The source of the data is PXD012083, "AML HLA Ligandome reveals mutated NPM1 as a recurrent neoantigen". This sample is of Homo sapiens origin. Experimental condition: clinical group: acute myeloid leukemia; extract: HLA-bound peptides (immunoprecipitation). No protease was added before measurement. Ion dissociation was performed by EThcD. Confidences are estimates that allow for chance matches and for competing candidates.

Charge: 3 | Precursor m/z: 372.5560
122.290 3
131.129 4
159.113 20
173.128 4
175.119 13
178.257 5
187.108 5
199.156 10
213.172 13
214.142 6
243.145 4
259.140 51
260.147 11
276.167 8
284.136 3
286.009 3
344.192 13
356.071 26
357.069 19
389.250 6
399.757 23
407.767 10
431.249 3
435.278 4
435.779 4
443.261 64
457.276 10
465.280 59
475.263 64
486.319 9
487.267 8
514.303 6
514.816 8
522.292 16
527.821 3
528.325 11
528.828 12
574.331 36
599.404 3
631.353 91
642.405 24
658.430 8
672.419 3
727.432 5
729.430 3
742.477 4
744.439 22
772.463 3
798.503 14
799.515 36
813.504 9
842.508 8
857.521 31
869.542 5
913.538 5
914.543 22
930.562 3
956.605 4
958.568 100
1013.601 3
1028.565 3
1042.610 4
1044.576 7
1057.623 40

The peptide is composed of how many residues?
10 amino acid residues.

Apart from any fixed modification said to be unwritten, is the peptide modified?
No.

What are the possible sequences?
{"SVDRVGLITR": 0.99}

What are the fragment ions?
a(2) (159.113); y(1) (175.119); b(2) (187.108); y(2)-NH3 (259.140); z(2) (260.147); y(2) (276.167); y(3) (389.250); z(7)^2 (399.757); y(7)^2 (407.767); z(8)^2 (457.276); y(8)^2 (465.280); c(4) (475.263); z(4) (486.319); y(9)^2 (514.816); c(5) (574.331); c(6) (631.353); z(6) (642.405); y(6) (658.430); c(7) (744.439); z(7) (798.503); z(7)+H (799.515); c(8) (857.521); z(8) (913.538); z(8)+H (914.543); c(9) (958.568)